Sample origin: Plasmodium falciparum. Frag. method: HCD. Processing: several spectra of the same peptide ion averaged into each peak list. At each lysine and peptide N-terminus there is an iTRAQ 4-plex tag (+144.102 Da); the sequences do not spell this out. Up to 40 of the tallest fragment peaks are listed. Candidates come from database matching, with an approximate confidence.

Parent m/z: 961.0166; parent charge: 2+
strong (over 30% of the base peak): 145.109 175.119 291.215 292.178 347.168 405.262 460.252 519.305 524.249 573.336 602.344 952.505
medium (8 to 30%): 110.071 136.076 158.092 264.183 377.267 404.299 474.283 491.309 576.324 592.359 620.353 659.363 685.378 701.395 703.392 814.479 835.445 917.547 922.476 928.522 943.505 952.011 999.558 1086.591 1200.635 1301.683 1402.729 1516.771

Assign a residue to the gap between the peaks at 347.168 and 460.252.
gap=113.084; residue=leucine or isoleucine (L/I); residue mass=113.084

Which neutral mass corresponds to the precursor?
M = (m/z − 1.00728) × 2 = 1920.019 Da.

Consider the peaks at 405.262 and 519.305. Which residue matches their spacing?
Here the gap is 114.043, a match for asparagine (N) with its residue mass of 114.043.

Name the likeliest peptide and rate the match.
FINTTNSANLQLIGDR (confident)

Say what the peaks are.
{"y1": 175.119, "y3": 347.168, "y4": 460.252, "y5": 573.336, "y6": 701.395, "y7": 814.479, "y8": 928.522, "y9": 999.558, "y10": 1086.591, "y11": 1200.635, "y12": 1301.683, "y13": 1402.729, "y14": 1516.771, "b1": 292.178, "b2": 405.262, "b3": 519.305, "b4": 620.353, "b6": 835.445, "b7": 922.476, "y1-NH3": 158.092, "b4-H2O": 602.344, "b5-H2O": 703.392, "a1": 264.183, "a2": 377.267, "a3": 491.309, "a4": 592.359, "p-H2O++": 952.011, "p-NH3++": 952.505, "whole tag": 145.109}

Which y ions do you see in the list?
y1, y3, y4, y5, y6, y7, y8, y9, y10, y11, y12, y13 and y14.